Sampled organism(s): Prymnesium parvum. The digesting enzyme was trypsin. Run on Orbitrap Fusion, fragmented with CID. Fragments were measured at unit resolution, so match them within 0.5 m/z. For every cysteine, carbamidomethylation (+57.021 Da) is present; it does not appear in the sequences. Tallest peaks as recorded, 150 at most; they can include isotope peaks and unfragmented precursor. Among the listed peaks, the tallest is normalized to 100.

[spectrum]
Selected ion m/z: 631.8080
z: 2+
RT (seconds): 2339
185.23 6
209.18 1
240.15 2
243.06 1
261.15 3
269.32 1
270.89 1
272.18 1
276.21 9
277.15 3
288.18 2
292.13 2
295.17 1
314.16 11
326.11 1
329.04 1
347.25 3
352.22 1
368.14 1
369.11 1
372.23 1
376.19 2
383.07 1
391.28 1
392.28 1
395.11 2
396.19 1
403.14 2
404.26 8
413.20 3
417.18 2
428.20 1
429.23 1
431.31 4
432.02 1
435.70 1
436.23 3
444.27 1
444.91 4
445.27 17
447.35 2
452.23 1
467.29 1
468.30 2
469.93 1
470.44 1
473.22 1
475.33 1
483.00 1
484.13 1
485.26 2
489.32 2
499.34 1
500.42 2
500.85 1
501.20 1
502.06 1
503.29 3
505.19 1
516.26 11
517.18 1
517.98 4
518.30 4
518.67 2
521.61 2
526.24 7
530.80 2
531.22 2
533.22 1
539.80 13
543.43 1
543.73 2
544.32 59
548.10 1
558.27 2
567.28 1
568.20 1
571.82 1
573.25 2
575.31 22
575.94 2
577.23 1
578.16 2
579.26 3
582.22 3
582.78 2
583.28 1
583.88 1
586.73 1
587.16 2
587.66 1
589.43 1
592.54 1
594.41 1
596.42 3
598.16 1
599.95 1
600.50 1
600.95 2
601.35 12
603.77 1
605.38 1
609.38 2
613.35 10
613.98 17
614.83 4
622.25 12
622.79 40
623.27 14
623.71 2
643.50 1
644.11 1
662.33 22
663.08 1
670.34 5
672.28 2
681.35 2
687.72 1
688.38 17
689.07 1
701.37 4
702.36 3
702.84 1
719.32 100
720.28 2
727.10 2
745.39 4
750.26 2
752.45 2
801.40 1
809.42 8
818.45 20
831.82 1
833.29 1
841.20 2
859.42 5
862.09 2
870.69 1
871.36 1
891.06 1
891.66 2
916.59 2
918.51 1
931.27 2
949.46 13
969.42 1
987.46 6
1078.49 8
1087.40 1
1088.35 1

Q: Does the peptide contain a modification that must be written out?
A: The answer is no.

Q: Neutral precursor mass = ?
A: The m/z less the proton mass (1.00728), all multiplied by 2, is 1261.601 Da.

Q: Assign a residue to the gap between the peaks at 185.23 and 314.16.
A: Difference 128.93, in line with glutamate (E) (residue mass 129.04).

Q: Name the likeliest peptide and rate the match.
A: {"AIEMVGSGNGATR": "99%"}

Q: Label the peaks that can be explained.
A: 185.23 = b2, 276.21 = y2, 314.16 = b3, 347.25 = y3, 404.26 = y4, 445.27 = b4, 516.26 = a5, 518.30 = y5, 526.24 = b5-H2O, 539.80 = y11++, 544.32 = b5, 558.27 = y6-NH3, 575.31 = y6, 596.42 = y12++, 601.35 = b6, 622.79 = prec-H2O++, 662.33 = y7, 670.34 = b7-H2O, 688.38 = b7, 701.37 = y8-H2O, 719.32 = y8, 720.28 = y8 isotope, 745.39 = b8, 818.45 = y9, 859.42 = b9, 916.59 = b10, 949.46 = y10, 987.46 = b11, 1078.49 = y11

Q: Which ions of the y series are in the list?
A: y2, y3, y4, y5, y6, y7, y8, y9, y10, y11 and y12.

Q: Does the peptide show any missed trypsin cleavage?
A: No, none.

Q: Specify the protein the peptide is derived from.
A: peptidylprolyl isomerase (AB1Y20_008117, A0AB34IUI5), residues 352 to 364.